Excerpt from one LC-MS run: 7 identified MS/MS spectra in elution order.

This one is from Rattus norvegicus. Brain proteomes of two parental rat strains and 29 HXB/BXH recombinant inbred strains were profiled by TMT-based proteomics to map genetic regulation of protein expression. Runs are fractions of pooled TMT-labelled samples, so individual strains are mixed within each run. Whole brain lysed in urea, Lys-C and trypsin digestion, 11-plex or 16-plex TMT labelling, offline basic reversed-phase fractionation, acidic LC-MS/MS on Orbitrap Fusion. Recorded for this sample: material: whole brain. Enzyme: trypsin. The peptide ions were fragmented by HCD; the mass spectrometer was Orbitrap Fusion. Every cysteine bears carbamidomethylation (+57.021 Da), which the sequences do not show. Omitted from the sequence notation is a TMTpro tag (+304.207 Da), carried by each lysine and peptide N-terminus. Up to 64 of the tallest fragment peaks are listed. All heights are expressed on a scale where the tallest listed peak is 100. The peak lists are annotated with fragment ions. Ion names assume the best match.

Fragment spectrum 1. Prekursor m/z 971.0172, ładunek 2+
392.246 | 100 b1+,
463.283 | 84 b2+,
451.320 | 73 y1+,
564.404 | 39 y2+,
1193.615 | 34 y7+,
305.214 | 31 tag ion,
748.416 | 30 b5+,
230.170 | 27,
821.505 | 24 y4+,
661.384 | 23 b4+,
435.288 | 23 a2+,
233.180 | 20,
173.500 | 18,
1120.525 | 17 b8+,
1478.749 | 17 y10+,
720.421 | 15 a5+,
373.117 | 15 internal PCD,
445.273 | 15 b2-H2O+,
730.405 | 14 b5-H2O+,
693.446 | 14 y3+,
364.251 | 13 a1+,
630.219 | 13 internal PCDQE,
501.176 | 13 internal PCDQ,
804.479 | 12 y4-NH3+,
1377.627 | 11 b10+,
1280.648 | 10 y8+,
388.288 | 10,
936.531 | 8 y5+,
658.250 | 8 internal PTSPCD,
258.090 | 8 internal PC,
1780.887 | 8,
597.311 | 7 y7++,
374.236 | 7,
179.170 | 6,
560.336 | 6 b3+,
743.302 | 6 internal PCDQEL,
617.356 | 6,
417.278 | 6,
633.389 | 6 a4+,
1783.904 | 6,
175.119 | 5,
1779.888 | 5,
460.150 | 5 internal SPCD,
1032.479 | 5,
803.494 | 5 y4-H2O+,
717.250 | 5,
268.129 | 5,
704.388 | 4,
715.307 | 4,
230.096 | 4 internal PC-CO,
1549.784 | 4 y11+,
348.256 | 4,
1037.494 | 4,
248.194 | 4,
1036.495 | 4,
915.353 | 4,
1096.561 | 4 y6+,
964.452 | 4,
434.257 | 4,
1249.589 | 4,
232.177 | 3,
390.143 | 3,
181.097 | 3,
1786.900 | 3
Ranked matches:
1. SAPTSPCDQELK	confident
Error: +1.5 ppm | Protein's organism: Rattus norvegicus | Order taken from the database: none

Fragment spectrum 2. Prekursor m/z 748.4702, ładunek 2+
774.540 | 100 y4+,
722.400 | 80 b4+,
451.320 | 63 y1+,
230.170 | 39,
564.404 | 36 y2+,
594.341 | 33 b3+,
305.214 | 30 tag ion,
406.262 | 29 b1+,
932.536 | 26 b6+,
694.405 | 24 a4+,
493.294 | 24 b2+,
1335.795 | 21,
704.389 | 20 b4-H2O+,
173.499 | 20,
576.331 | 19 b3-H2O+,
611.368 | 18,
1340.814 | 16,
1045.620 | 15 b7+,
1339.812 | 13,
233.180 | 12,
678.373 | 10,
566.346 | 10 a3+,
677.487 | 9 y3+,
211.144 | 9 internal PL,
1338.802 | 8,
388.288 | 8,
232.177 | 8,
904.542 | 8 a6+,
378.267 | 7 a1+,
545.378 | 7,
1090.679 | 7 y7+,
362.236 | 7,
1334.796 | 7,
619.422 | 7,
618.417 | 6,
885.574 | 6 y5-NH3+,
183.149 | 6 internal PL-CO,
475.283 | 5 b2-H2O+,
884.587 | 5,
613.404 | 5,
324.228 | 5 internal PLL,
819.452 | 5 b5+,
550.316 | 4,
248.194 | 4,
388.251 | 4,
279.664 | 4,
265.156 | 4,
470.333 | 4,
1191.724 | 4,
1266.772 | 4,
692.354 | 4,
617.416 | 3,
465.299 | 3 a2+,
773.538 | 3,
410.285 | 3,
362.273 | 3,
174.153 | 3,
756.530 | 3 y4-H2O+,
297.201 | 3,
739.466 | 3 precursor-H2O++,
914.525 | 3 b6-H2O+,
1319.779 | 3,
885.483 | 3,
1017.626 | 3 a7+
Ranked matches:
1. TSTQPLLK	confident
Error: -0.6 ppm | Order taken from the database: none

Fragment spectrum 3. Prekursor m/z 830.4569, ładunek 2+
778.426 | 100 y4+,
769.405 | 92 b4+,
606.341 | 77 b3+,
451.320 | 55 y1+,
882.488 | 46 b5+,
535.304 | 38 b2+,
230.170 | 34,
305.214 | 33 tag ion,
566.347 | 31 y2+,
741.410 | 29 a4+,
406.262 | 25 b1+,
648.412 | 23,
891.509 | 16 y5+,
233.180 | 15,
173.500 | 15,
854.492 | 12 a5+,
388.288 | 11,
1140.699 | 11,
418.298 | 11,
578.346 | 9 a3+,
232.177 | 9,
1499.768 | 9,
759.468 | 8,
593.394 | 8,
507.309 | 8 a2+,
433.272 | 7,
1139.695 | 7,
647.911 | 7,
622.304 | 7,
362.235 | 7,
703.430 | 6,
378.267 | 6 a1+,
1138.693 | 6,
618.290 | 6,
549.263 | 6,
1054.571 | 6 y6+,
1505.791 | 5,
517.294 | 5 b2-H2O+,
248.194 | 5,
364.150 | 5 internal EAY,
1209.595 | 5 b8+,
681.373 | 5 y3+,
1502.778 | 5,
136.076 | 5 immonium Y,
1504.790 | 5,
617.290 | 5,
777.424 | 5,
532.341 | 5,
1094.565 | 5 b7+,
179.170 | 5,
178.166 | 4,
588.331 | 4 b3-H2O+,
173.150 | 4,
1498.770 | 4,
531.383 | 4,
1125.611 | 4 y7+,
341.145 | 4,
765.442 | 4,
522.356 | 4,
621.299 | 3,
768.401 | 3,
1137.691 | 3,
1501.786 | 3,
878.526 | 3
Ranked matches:
1. TEAYLPDDK	confident
Error: -1.2 ppm | Order taken from the database: none

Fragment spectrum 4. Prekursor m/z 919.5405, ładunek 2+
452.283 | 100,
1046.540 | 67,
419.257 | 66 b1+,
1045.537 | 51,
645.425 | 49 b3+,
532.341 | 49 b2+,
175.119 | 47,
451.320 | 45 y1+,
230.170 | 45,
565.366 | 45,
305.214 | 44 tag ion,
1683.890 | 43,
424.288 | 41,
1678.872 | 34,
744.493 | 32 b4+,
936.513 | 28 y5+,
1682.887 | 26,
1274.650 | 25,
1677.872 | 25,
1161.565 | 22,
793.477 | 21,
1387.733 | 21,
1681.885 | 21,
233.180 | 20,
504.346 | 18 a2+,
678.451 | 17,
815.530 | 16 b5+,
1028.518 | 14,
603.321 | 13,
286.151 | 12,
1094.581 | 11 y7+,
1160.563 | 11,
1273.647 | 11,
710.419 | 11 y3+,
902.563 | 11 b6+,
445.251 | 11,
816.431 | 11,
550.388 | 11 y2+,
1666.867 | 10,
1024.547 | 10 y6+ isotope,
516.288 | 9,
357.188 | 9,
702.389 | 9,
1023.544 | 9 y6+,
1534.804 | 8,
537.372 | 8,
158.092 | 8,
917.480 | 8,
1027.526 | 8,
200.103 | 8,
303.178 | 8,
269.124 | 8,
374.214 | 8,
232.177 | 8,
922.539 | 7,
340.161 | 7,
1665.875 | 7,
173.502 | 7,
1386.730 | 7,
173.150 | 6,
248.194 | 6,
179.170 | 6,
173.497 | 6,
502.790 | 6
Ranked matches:
1. NILVASPECVK	confident
Error: +2.0 ppm | Protein's organism: Rattus norvegicus | Order taken from the database: P7-E8

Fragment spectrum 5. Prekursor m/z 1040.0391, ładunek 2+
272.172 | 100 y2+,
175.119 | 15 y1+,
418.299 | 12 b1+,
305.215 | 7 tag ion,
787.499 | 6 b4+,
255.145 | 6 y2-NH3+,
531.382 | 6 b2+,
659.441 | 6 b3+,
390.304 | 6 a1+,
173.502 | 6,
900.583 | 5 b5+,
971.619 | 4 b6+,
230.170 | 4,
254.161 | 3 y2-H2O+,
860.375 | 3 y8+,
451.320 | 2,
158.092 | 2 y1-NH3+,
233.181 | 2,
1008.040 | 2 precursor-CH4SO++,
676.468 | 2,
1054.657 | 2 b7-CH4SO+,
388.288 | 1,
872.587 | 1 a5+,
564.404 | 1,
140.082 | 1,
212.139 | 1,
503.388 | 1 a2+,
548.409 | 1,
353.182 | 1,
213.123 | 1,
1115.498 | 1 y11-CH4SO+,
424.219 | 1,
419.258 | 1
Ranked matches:
1. LLQQLAM[Oxidation]TGTEEGDPR	confident
Error: -0.1 ppm | Protein's organism: Rattus norvegicus | Order taken from the database: M7-T8, G9-D14

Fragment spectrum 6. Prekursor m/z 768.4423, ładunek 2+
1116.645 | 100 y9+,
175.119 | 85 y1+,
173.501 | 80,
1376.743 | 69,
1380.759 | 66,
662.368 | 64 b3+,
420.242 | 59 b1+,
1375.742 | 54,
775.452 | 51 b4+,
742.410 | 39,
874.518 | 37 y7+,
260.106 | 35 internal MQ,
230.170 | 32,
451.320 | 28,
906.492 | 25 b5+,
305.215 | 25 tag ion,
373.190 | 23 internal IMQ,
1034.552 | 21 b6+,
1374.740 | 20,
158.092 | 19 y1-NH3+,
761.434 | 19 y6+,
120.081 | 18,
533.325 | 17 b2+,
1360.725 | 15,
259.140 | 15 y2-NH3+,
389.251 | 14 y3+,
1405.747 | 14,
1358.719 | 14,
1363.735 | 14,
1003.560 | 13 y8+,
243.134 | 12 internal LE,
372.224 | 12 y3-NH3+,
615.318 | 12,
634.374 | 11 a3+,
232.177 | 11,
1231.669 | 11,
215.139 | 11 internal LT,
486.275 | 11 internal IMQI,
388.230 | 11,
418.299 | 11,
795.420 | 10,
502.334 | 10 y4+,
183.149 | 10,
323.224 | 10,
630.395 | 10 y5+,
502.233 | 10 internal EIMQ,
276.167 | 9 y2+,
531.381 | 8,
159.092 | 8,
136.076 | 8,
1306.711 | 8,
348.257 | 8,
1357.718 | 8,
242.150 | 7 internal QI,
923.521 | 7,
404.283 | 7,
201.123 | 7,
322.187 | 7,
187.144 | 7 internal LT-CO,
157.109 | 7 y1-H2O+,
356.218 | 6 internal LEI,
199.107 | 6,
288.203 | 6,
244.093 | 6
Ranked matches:
1. DLEIMQILTR	confident
Error: -0.9 ppm | Protein's organism: Rattus norvegicus | Order taken from the database: none

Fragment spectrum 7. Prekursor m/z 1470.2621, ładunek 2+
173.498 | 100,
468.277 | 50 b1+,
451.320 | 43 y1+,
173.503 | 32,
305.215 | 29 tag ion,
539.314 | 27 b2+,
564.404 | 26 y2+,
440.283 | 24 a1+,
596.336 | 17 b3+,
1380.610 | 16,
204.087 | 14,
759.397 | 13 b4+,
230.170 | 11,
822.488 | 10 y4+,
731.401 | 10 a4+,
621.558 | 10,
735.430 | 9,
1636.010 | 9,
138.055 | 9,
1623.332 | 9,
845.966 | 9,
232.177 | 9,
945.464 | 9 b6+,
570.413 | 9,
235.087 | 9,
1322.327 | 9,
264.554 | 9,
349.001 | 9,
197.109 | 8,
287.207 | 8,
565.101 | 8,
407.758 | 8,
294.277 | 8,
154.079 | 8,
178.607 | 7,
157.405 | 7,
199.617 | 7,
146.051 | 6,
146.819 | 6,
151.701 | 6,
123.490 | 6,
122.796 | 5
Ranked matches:
1. YAGYGEGFDDVIIQGDLEELK	probable
Error: -0.0 ppm | Protein's organism: Rattus norvegicus | Order taken from the database: G5-E6, G7-L17